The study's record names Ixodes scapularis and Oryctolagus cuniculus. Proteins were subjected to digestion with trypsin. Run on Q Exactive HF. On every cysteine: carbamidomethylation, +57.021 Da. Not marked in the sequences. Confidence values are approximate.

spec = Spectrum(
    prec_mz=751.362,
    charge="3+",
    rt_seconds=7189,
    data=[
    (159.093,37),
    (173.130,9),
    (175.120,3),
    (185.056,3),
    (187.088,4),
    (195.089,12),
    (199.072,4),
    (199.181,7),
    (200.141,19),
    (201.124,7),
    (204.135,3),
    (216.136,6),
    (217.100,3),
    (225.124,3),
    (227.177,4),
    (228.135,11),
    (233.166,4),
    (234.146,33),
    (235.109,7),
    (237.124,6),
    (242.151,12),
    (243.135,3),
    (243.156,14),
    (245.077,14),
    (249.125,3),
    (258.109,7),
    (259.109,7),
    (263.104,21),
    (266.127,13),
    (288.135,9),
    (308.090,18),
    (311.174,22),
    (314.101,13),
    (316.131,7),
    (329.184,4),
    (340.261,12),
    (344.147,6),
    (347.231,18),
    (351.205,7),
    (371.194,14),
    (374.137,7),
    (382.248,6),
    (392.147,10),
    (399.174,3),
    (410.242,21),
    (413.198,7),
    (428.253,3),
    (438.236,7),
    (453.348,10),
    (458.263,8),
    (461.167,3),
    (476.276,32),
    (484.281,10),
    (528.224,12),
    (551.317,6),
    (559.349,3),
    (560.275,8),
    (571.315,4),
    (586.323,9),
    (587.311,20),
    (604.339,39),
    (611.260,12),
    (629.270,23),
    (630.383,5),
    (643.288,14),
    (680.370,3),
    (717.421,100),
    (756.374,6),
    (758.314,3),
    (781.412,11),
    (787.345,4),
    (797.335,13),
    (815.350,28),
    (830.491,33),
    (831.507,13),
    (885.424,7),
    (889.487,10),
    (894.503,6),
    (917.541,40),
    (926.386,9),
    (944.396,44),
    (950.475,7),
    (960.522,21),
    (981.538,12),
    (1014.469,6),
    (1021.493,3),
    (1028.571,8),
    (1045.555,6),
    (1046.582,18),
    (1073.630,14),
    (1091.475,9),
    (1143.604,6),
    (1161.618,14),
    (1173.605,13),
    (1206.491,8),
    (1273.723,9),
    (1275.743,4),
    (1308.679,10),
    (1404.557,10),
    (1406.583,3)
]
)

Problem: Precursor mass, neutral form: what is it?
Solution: It is 2251.064 Da, since (m/z − 1.00728) × 3 gives that value.

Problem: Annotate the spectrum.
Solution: W immonium at 159.093, int(SI-CO) at 173.130, b2 at 195.089, int(IL-CO) at 199.181, int(SI) at 201.124, y2-H2O at 216.136, int(EL-H2O) at 225.124, int(IL) at 227.177, y2 at 234.146, int(FD-CO) at 235.109, int(LQ) at 242.151, int(EL) at 243.135, int(DE) at 245.077, int(QE) at 258.109, int(FD) at 263.104, b3 at 266.127, int(TW) at 288.135, int(WE) at 316.131, y3 at 347.231, int(LQE) at 371.194, int(EFD-H2O) at 374.137, int(EFD) at 392.147, b7-H2O++ at 399.174, b4 at 413.198, y4-H2O at 458.263, y4 at 476.276, int(ILQE) at 484.281, b5 at 528.224, y5-H2O at 586.323, y5-NH3 at 587.311, y5 at 604.339, b6-H2O at 611.260, b6 at 629.270, y6 at 717.421, b7-H2O at 797.335, b7 at 815.350, y7 at 830.491, y8 at 917.541, b8-H2O at 926.386, b8 at 944.396, y9-H2O at 1028.571, y9 at 1046.582, b9 at 1091.475, y10-H2O at 1143.604, y10 at 1161.618, b10 at 1206.491, y11 at 1308.679, b12-H2O at 1404.557

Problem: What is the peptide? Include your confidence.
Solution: {"GHAFDTWEFDESILQELSK": 0.99}

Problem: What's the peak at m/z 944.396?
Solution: That's b8 at m/z 944.396, in other words the first 8 residues (GHAFDTWE), charge 1+.

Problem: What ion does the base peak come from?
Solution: The identity of the m/z 717.421 peak is y6: the last 6 residues (LQELSK), charge 1+.